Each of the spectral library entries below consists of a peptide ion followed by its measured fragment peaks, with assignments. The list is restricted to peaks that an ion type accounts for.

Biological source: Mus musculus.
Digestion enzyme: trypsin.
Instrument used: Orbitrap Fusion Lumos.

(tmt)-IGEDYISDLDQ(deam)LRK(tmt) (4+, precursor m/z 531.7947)
602.840;100 y8++
644.345;92 b4+
807.409;42 b5+
136.076;35 immonium Y
501.811;27 y6++
230.170;20 intact tag
659.383;15 y9++
387.755;15 y4++
559.324;15 y7++
376.276;12 y1+
323.234;12 y3++
779.414;12 a5+
529.318;10 b3+
343.254;6 b1+
515.351;4 y2-NH3+
315.259;3 a1+
445.268;3 y5++
400.276;3 b2+
628.435;3 y3-NH3+
757.477;3 y4-NH3+
920.492;3 b6+
Probability: 99%

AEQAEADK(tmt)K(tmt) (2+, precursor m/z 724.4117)
624.372;100 y7++
230.170;89 intact tag
460.302;67 y4++
919.597;60 y4+
1119.677;51 y6+
1048.640;46 y5+
733.533;45 y2+
376.276;42 y1+
715.406;42 p-H2O++
688.893;40 y8++
329.146;38 b3+
560.342;37 y6++
848.560;35 y3+
615.859;34 y7-NH3++
524.824;30 y5++
615.367;24 y7-H2O++
1072.548;22 b8+
400.183;20 b4+
201.087;19 b2+
173.092;19 a2+
101.071;16 immonium Q
679.887;10 y8-H2O++
1030.628;8 y5-H2O+
529.225;8 b5+
1044.553;7 a8+
200.103;7 QA internal
311.135;7 b3-H2O+
1247.735;6 y7+
715.289;6 b7+
Probability: 99%

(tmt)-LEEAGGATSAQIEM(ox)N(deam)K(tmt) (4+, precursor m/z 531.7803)
601.340;100 b3+
491.303;73 y2+
376.276;72 y1+
786.420;71 b6+
638.339;41 y3+
767.381;40 y4+
472.297;40 b2+
574.341;38 y3-CH4SO+
703.383;37 y4-CH4SO+
672.377;33 b4+
729.398;30 b5+
230.170;29 intact tag
857.457;24 b7+
573.345;18 a3+
880.465;16 y5+
816.467;15 y5-CH4SO+
343.254;14 b1+
287.674;13 y3-CH4SO++
287.135;13 SAQ internal
200.103;12 AQ internal
102.055;11 immonium E
749.371;11 y4-H2O+
319.673;11 y3++
101.071;10 immonium Q
583.329;9 b3-H2O+
388.183;8 TSAQ internal
259.075;8 EM(ox)-H2O internal
171.076;7 TS-H2O internal
654.366;7 b4-H2O+
758.425;6 a6+
829.462;6 a7+
159.076;6 SA internal
189.087;6 TS internal
495.760;6 y6-H2O++
644.382;6 a4+
277.085;5 EM(ox) internal
1098.562;5 b10-H2O+
711.388;5 b5-H2O+
315.260;5 a1+
444.302;5 a2+
Probability: 99%

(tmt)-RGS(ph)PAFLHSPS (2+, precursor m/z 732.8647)
683.875;100 p-H3PO4++
512.314;99 b3-H3PO4+
582.827;57 b9-H3PO4++
110.071;51 immonium H
203.102;45 y2+
940.555;38 b7-H3PO4+
225.098;33 HS internal
463.228;33 b6++
622.810;31 b9-H2O++
539.311;30 b8-H3PO4++
409.183;25 y4-H2O+
519.770;23 b7++
1038.531;23 b7+
588.299;19 b8++
290.134;18 y3+
230.170;18 intact tag
470.782;18 b7-H3PO4++
925.448;17 b6+
1010.537;14 a7+
827.472;13 b6-H3PO4+
427.193;12 y4+
897.453;11 a6+
414.240;11 b6-H3PO4++
386.271;11 b1+
185.092;11 y2-H2O+
1077.613;11 b8-H3PO4+
778.381;11 b5+
389.694;11 b5++
251.150;10 LH internal
338.182;10 LHS internal
631.815;10 b9++
855.435;9 y8+
723.859;9 p-H2O++
1164.646;9 b9-H3PO4+
631.353;8 b10-H3PO4++
Probability: 99%